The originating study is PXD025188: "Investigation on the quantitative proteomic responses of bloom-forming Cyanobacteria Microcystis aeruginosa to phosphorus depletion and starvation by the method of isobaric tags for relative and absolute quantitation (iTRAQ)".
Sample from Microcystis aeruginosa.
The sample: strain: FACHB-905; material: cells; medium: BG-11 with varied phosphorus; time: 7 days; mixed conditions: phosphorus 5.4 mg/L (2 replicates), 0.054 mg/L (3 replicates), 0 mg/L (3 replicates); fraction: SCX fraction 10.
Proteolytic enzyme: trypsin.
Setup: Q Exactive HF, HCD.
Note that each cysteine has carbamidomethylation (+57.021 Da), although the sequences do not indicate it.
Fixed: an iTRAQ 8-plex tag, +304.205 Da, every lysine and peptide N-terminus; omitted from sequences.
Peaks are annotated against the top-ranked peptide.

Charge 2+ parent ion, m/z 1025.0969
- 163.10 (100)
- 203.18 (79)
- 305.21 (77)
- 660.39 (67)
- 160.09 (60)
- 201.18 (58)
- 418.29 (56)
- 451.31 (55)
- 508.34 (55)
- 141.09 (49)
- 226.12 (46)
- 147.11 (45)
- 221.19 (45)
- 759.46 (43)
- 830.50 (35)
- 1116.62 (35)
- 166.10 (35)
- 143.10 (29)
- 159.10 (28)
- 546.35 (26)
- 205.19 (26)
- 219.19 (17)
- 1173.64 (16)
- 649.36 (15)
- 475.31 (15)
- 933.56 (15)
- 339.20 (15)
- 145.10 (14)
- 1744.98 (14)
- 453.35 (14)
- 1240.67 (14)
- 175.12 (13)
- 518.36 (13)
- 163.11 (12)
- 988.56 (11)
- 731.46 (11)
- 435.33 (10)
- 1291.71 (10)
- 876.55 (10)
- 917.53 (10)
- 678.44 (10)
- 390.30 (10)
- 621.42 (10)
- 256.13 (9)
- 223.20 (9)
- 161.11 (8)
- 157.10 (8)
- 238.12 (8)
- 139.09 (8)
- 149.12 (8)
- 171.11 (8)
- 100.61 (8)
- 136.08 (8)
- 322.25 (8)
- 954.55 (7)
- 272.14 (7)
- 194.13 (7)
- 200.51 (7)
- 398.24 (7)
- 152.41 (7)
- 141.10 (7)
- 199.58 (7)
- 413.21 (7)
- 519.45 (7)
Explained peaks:
- 451.31: y(1) +K
- 508.34: y(2) +G
- 621.42: y(3) +L
- 678.44: y(4) +G
- 876.55: y(6) +PT
- 933.56: y(7) +G
- 418.29: b(1) +L
- 475.31: b(2) +G
- 546.35: b(3) +A
- 660.39: b(4) +N
- 759.46: b(5) +V
- 830.50: b(6) +A
- 917.53: b(7) +S
- 988.56: b(8) +A
- 1116.62: b(9) +Q
- 1173.64: b(10) +G
- 390.30: a(1)
- 518.36: a(3)
- 731.46: a(5)
- 238.12: internal-GPT-18
- 256.13: internal-GPT
- 305.21: whole tag
Top candidate: LGANVASAQGPTGLGK
Chance of being right: 99%
Modified residues: only the fixed ones
Calculated monoisotopic mass: 2048.1840 Da
Mass error: -2.3 ppm
From protein: Photosystem II CP43 reaction center protein (psbC, B0JR68)
Observed mass: 2048.179 Da